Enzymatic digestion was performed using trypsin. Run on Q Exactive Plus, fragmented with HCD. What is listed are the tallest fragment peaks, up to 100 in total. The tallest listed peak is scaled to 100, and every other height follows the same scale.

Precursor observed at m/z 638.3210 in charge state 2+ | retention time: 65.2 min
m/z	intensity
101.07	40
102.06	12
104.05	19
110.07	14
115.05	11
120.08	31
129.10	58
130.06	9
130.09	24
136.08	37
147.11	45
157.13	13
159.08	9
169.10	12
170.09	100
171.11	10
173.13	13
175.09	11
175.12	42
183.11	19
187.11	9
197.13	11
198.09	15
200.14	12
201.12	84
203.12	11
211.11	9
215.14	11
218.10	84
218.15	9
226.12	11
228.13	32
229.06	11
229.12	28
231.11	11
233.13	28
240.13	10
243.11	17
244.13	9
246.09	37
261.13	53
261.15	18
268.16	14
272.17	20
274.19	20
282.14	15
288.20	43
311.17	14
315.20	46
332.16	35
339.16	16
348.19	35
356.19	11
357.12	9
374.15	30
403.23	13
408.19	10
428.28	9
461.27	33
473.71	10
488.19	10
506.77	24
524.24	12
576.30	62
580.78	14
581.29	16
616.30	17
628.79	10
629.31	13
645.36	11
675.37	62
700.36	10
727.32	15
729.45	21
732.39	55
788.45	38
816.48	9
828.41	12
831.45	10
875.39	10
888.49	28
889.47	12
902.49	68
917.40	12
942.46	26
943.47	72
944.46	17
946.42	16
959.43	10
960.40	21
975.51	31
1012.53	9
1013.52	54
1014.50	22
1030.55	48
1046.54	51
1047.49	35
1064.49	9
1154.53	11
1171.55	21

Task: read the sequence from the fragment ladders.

For the precursor at m/z 638.3210 in charge state 2+, the neutral mass is 1274.627 Da.

With water plus a proton (19.018) as the starting point, the y ladder from the C-terminus reads:
y1 147.11: +128.09 = K
y2 261.15: +114.04 = N
y3 348.19: +87.04 = S
y4 461.27: +113.08 = L/I
y5 576.30: +115.03 = D
y6 675.37: +99.07 = V
y7 788.45: +113.08 = L/I
y8 902.49: +114.04 = N
y9 1030.55: +128.06 = Q
What remains between the final y ion and the whole peptide (MH+)? 245.08 = a gap (could be M + N, in either order)

b fragments, read from the N-terminus, starting with one proton (1.007):
b2 246.09: +245.08 = a gap (could be M + N, in either order)
b3 374.15: +128.06 = Q
b4 488.19: +114.04 = N

Sequence with mass gaps: {245.08}QNLVDLSNK. Each L may be isoleucine.

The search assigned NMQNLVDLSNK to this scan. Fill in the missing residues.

245.08 = NM (calculated 245.083)
The whole peptide comes to 1274.629 Da, against 1274.627 measured.

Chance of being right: 0.99
Fragment matches: [(101.07, "immonium Q"), (104.05, "immonium M"), (129.10, "y(1)-H2O"), (130.09, "y(1)-NH3"), (147.11, "y(1)"), (218.10, "a(2)"), (229.06, "b(2)-NH3"), (244.13, "y(2)-NH3"), (246.09, "b(2)"), (261.15, "y(2)"), (348.19, "y(3)"), (356.19, "internal QNL"), (357.12, "b(3)-NH3"), (374.15, "b(3)"), (461.27, "y(4)"), (488.19, "b(4)"), (506.77, "y(9)-H2O 2+"), (576.30, "y(5)"), (629.31, "precursor-H2O 2+"), (675.37, "y(6)"), (788.45, "y(7)"), (902.49, "y(8)"), (1013.52, "y(9)-NH3"), (1030.55, "y(9)")]